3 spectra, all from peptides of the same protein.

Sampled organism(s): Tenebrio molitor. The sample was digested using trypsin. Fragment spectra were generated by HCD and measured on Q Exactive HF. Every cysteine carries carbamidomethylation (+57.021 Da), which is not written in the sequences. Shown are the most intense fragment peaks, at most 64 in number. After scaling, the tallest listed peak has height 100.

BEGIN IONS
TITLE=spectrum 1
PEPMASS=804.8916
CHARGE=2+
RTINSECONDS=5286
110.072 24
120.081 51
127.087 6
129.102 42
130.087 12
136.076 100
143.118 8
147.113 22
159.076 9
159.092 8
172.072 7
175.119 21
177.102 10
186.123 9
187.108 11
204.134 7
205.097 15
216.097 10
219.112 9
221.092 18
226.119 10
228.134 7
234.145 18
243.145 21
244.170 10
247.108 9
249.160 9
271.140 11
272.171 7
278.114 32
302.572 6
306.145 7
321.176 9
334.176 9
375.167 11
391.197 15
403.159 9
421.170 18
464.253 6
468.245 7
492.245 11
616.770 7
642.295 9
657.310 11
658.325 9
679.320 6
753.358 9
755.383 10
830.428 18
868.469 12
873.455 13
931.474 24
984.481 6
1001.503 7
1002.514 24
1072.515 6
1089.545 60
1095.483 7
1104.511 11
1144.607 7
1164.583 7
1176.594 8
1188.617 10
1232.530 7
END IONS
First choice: FGTDVSATGNANLWR (prob. 99%)
Fragment assignments: 1089.545 y10, 120.081 imm F, 931.474 y8, 1002.514 y9, 175.119 y1, 830.428 y7, 421.170 b4, 205.097 b2, 1188.617 y11, 177.102 a2, 403.159 b4-H2O, 159.092 imm W, 306.145 b3, 1072.515 y10-NH3

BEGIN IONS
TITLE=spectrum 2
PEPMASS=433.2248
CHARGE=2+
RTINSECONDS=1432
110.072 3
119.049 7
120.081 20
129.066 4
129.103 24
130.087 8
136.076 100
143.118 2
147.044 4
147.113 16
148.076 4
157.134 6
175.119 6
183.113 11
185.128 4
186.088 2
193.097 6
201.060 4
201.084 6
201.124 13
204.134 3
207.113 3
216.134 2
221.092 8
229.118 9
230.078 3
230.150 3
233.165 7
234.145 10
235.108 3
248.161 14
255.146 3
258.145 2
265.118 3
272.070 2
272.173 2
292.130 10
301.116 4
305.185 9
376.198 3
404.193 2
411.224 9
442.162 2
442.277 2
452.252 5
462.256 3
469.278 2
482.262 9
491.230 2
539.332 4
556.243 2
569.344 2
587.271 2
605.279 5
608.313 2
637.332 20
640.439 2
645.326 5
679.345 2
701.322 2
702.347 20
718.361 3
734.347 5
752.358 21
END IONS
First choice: LDGGAFASK (prob. 99%)
Fragment assignments: 129.103 y1-H2O, 752.358 y8, 120.081 imm F, 637.332 y7, 147.113 y1, 201.124 a2, 234.145 y2, 229.118 b2, 305.185 y3, 130.087 y1-NH3, 452.252 y4, 734.347 y8-H2O, 301.116 int DGGA, 230.078 int DGG, 258.145 a3, 701.322 b8-H2O, 216.134 y2-H2O, 186.088 int GGA
Looks chimeric with: YGYAYTK/2 at m/z 433.21, with 221.092 b2, 248.161 y2, 411.224 y3, 482.262 y4, 645.326 y5, 702.347 y6

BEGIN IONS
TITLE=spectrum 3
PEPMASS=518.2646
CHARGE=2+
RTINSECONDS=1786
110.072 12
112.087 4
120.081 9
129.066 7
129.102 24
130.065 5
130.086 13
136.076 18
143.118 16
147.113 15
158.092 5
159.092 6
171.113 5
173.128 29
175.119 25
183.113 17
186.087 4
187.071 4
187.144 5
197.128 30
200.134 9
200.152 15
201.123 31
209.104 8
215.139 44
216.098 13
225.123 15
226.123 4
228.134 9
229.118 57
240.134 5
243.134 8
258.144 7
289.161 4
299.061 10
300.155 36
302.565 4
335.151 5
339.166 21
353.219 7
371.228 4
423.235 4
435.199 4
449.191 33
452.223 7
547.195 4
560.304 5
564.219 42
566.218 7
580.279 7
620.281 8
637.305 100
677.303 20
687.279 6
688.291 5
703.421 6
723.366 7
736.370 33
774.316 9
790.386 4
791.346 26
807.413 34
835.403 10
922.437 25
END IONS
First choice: LDAVGQYNR (prob. 99%)
Fragment assignments: 637.305 y5, 229.118 b2, 300.155 b3, 807.413 y7, 736.370 y6, 201.123 a2, 175.119 y1, 922.437 y8, 136.076 imm Y, 143.118 int AV-CO, 228.134 int AVG, 620.281 y5-NH3, 452.223 y3, 580.279 y4, 171.113 int AV, 158.092 y1-NH3, 186.087 int GQ, 289.161 y2, 435.199 y3-NH3, 790.386 y7-NH3, 112.087 imm R-NH3, 187.071 int DA

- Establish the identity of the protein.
  Attacin 2 (GEV33_010726, A0A345F0W2).

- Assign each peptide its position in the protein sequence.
  LDGGAFASK (70-78), FGTDVSATGNANLWR (113-127), LDAVGQYNR (133-141).

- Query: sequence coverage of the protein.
  The protein has 164 residues and they cover 33 of them (20%).